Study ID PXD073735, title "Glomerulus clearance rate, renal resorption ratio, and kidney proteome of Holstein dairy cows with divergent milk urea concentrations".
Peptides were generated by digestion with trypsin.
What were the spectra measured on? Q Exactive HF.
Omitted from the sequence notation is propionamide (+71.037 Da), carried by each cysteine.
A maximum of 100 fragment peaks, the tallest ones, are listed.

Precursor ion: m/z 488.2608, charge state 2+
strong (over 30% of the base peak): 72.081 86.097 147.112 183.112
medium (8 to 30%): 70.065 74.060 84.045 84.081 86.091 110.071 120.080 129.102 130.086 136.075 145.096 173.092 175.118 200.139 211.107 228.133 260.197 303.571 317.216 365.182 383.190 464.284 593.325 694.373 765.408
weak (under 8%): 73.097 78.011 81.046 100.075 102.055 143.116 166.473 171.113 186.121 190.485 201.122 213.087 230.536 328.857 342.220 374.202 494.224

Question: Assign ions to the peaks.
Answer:
ion	m/z
imm(V)	72.081
imm(T)	74.060
a1	84.045
imm(K-NH3)	84.081
imm(L/I)	86.097
imm(E)	102.055
imm(F)	120.080
y1-H2O	129.102
y1-NH3	130.086
internal VA-CO	143.116
internal AT-CO	145.096
y1	147.112
internal VA	171.113
internal AT	173.092
a2	183.112
b2	211.107
y2	260.197
y3	317.216
b4-H2O	365.182
y7-H2O(2+)	374.202
b4	383.190
y4	464.284
b5-H2O	494.224
y5	593.325
y6	694.373
y7	765.408

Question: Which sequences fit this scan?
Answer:
* [-17.0265]-QVATEFGLK - 99%